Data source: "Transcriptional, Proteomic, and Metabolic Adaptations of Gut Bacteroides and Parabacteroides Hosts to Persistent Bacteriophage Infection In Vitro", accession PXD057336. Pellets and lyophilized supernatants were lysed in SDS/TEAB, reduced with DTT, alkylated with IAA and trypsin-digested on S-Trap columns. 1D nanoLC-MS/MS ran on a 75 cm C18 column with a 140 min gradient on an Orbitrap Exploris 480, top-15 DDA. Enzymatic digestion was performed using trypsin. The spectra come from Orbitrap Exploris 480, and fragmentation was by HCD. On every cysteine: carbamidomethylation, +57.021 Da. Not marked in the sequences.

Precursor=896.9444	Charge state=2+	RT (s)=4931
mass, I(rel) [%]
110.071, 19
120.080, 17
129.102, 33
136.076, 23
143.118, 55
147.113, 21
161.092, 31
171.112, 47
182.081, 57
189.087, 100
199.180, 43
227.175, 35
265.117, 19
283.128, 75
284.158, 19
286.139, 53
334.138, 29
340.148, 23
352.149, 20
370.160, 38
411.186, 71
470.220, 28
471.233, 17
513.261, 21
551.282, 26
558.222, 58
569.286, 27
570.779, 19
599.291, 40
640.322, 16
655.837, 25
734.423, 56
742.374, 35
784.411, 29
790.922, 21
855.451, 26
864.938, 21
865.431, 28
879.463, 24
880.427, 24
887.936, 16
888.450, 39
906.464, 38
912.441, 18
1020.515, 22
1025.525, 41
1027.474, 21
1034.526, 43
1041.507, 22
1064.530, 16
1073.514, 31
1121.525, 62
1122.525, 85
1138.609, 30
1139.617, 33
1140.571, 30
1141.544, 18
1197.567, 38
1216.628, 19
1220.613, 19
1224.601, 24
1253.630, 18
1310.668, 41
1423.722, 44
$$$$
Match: AVDPSVADKANELISTY
Estimated confidence: 99%
Elemental formula: C78H125N19O29 | Calculated monoisotopic mass: 1791.8891 Da | Intensity explained: 37% | Cleavages seen: 10 of 16 | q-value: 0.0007 | Measured neutral mass: 1791.874 Da | Peptide ends: one end was not made by the enzyme
Peak identities: 136.08 [immonium Y], 143.12 [a2], 171.11 [b2], 182.08 [y1], 265.12 [y2-H2O], 283.13 [y2], 284.16 [PSV internal], 286.14 [b3], 352.15 [y3-H2O], 370.16 [y3], 470.22 [b5], 551.28 [b6-H2O], 569.29 [b6], 599.29 [b12²⁺], 640.32 [b7], 655.84 [b13²⁺], 865.43 [b9-H2O], 887.94 [p-H2O²⁺], 888.45 [p-NH3²⁺], 1197.57 [b12], 1224.60 [y11], 1310.67 [b13], 1423.72 [b14]